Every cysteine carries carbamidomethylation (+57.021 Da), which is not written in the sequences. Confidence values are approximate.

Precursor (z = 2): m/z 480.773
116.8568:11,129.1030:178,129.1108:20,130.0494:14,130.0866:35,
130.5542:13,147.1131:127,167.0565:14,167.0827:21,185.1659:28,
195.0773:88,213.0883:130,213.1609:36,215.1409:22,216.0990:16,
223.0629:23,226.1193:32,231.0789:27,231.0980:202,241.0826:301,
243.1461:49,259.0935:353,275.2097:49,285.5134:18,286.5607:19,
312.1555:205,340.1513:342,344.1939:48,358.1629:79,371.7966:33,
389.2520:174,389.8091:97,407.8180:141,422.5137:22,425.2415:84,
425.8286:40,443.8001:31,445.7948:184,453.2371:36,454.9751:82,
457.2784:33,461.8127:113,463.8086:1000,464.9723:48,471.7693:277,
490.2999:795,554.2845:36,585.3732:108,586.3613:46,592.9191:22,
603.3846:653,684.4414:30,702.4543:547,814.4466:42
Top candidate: EEVLTNKK (confidence 0.99)
Chemical formula: C41H73N11O15; Calculated mass: 959.5288 Da; Backbone bonds with an ion: 6 of 7; Protein: Glutathione S-transferase omega-1 (GSTO1, P78417); Residues: 154-161; Species: Homo sapiens; Neutral mass: 959.531 Da; Residues whose order the peaks leave open: none
Assignments:
- 129.1030: y(1)-H2O+
- 130.0866: y(1)-NH3+
- 147.1131: y(1)+
- 185.1659: int VL-CO
- 213.1609: int VL
- 215.1409: int LT
- 216.0990: int TN
- 231.0980: a(2)+
- 241.0826: b(2)-H2O+
- 243.1461: int NK
- 259.0935: b(2)+
- 275.2097: y(2)+
- 340.1513: b(3)-H2O+
- 344.1939: int TNK
- 358.1629: b(3)+
- 389.2520: y(3)+
- 453.2371: b(4)-H2O+
- 457.2784: int LTNK
- 471.7693: parent-H2O++
- 490.2999: y(4)+
- 554.2845: b(5)-H2O+
- 585.3732: y(5)-H2O+
- 586.3613: y(5)-NH3+
- 603.3846: y(5)+
- 684.4414: y(6)-H2O+
- 702.4543: y(6)+

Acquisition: The sample was obtained from Homo sapiens. Peptides were fragmented with HCD.